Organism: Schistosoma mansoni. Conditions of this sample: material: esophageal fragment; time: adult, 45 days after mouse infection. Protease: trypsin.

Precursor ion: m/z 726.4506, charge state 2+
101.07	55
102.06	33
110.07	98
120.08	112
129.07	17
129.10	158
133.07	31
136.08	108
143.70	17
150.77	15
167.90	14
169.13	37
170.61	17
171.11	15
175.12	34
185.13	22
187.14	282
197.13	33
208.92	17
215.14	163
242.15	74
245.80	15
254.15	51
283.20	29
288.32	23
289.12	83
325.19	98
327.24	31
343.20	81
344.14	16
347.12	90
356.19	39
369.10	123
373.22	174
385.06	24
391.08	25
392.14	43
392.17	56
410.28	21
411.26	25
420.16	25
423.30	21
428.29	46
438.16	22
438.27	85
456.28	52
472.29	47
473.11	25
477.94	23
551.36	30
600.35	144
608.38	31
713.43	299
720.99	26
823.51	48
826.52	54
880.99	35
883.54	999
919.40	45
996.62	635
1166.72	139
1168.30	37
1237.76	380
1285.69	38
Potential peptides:
- TLAGLLGLIQVPTR 99%
Modifications: none | Theoretical neutral mass: 1450.8871 Da | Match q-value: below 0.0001 | Stretches of unproven order: T1-L2, P12-T13
Identified fragments: 101.07 Imm-Q | 129.07 internal AG | 171.11 internal GL | 175.12 y_1 | 185.13 internal LA | 187.14 a_2 | 197.13 b_2-H2O | 215.14 b_2 | 242.15 internal IQ | 325.19 b_4-H2O | 343.20 b_4 | 356.19 y_3-NH3 | 373.22 y_3 | 428.29 a_5 | 438.27 b_5-H2O | 456.28 b_5 | 472.29 y_4 | 551.36 b_6-H2O | 600.35 y_5 | 608.38 b_7-H2O | 713.43 y_6 | 826.52 y_7 | 883.54 y_8 | 996.62 y_9 | 1166.72 y_11 | 1237.76 y_12